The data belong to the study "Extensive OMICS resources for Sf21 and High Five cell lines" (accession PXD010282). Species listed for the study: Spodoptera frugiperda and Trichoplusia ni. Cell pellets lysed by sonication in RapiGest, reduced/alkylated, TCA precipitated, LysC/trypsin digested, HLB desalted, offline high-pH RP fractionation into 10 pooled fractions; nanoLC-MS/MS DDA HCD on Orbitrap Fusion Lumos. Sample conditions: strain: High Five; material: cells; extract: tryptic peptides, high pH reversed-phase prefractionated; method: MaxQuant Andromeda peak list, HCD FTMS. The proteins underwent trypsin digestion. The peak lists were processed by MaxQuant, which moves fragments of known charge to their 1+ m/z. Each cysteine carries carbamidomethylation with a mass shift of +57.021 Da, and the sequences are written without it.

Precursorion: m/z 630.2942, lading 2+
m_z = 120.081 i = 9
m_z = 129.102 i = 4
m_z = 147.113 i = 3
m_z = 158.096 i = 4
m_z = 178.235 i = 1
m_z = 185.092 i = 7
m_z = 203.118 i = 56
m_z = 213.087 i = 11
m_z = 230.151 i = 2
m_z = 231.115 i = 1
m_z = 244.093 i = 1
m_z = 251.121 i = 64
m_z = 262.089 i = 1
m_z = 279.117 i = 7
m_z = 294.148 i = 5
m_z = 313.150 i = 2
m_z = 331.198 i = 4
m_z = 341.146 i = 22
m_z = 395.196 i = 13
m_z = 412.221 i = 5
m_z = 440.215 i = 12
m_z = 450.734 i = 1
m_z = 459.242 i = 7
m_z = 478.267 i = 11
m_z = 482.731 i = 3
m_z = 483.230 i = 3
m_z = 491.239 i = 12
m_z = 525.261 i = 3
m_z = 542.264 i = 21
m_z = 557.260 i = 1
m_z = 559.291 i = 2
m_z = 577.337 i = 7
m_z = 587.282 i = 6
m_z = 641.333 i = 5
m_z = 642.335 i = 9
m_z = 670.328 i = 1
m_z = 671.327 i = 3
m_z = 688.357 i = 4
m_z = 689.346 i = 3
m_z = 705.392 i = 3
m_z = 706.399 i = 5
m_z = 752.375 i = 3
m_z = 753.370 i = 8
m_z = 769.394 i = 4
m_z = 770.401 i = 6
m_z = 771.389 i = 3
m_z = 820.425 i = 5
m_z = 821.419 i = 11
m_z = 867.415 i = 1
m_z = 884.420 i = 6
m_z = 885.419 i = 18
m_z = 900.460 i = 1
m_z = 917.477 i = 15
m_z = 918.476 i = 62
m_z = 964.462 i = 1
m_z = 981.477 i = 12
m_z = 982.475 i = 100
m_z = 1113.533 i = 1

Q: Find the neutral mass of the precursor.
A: Result 1258.574 Da; calc: (m/z − 1.00728) × 2.

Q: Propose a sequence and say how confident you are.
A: FMPDQVFTM(+15.99)K (prob. 99%)

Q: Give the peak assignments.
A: imm. F at 120.081 | y1-H2O+ at 129.102 | y1+ at 147.113 | y2-CH4SO+ at 230.151 | a2+ at 251.121 | b2+ at 279.117 | y2+ at 294.148 | y3-CH4SO+ at 331.198 | int(PDQ) at 341.146 | y3+ at 395.196 | int(PDQV) at 440.215 | y8-CH4SO++ at 459.242 | y4-CH4SO+ at 478.267 | y8-NH3++ at 482.731 | y8-NH3++ iso1 at 483.230 | y8++ at 491.239 | y4+ at 542.264 | y5-CH4SO+ at 577.337 | int(PDQVF) at 587.282 | y5+ at 641.333 | y6-CH4SO+ at 705.392 | y6+ at 769.394 | y7-CH4SO+ at 820.425 | y7+ at 884.420 | y8-CH4SO+ at 917.477 | y8+ at 981.477